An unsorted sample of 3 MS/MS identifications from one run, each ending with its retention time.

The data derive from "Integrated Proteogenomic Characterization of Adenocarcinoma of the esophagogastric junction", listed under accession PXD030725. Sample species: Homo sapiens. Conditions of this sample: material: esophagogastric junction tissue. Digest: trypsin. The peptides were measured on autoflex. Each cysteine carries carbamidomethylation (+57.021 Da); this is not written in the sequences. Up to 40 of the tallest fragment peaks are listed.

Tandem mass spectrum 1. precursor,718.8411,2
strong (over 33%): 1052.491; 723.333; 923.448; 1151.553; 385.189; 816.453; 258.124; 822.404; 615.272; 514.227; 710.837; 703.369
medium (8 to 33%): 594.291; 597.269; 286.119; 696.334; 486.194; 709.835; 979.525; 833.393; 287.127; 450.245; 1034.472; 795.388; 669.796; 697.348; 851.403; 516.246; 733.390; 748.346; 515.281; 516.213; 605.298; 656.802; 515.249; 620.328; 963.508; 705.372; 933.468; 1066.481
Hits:
  [+26.0157]-VCVETVESGAMTK [90%]
Assignments: 450.25 = y4, 594.29 = y6, 723.33 = y7, 822.40 = y8, 923.45 = y9, 1052.49 = y10, 1151.55 = y11, 286.12 = b2, 385.19 = b3, 514.23 = b4, 615.27 = b5, 1034.47 = y10-H2O, 597.27 = b5-H2O, 696.33 = b6-H2O, 258.12 = a2, 709.84 = prec-H2O²⁺
RT: 42.6 min

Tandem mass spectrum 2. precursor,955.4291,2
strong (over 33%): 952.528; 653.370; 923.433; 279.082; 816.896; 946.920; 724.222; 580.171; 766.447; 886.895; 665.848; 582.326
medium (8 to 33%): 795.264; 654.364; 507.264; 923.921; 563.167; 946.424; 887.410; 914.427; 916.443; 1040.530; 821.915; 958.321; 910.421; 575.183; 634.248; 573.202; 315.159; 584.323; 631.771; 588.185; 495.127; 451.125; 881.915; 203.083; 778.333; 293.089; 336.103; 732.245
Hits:
  M[+15.9949]MGDEGSAYWIAHQAVK [90%]
  MM[+15.9949]GDEGSAYWIAHQAVK [5%]
The site of the modification is ambiguous.
Assignments (best match): 582.33 = y5, 653.37 = y6, 766.45 = y7, 952.53 = y8, 665.85 = y12²⁺, 881.92 = y16²⁺, 279.08 = b2, 336.10 = b3, 451.13 = b4, 580.17 = b5, 724.22 = b7, 795.26 = b8, 958.32 = b9, 923.43 = prec-CH4SO²⁺, 946.42 = prec-H2O²⁺, 946.92 = prec-NH3²⁺
RT: 42.3 min

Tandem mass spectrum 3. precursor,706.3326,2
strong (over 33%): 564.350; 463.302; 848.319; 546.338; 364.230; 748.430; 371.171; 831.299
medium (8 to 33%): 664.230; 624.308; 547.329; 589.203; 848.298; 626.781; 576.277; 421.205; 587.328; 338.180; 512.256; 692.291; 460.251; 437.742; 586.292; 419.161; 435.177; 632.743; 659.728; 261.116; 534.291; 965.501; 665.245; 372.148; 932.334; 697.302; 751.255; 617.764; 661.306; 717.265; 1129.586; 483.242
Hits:
  HLIVTPSGCGEQN [99%]
Assignments: 261.12 = y2, 664.23 = y6, 751.26 = y7, 848.32 = y8, 364.23 = b3, 463.30 = b4, 564.35 = b5, 748.43 = b7, 965.50 = b9, 483.24 = b9²⁺, 576.28 = b11²⁺, 372.15 = y3-H2O, 589.20 = y5-H2O, 831.30 = y8-NH3, 932.33 = y9-NH3, 546.34 = b5-H2O
RT: 23.8 min